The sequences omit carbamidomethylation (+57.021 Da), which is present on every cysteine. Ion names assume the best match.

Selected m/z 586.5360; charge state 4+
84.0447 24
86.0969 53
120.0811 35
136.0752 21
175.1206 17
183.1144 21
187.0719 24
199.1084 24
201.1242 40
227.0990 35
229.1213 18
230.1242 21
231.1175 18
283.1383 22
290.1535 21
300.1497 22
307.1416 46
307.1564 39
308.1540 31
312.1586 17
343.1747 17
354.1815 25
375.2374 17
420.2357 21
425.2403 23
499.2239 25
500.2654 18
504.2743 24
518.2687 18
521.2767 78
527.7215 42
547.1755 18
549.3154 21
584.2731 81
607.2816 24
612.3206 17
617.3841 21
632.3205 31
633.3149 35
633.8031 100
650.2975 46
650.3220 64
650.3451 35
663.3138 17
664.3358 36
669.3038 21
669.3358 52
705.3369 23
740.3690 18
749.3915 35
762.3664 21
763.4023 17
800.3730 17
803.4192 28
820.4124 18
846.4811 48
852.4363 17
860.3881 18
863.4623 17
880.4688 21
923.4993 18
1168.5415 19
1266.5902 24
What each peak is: 307.1416: y2 | 420.2357: y3 | 521.2767: y4 | 650.3220: y5 | 749.3915: y6 | 820.4124: y7 | 187.0719: b2 | 762.3664: b14++ | 84.0447: Imm-E-H2O | 86.0969: Imm-L/I
Ranked matches:
#1 ADPECCSILHGLVAAVETLCK (0.90)
Modifications: only the fixed ones | Formula: C98H163N27O33S3 | Mass error: +3.4 ppm | Matched intensity: 21% | Backbone bonds with an ion: 7 of 20 | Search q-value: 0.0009 | Source protein: Integrator complex subunit 13 (INTS13, Q9NVM9) | Precursor neutral mass: 2342.115 Da | Residues whose order the peaks leave open: A1-D2, P3-A14, C20-K21

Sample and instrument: The biological material was derived from Homo sapiens. Conditions of this sample: material: induced pluripotent stem cells; strain: 32R1-P32. Digestion of the proteins employed trypsin. The mass spectrometer was TripleTOF 5600.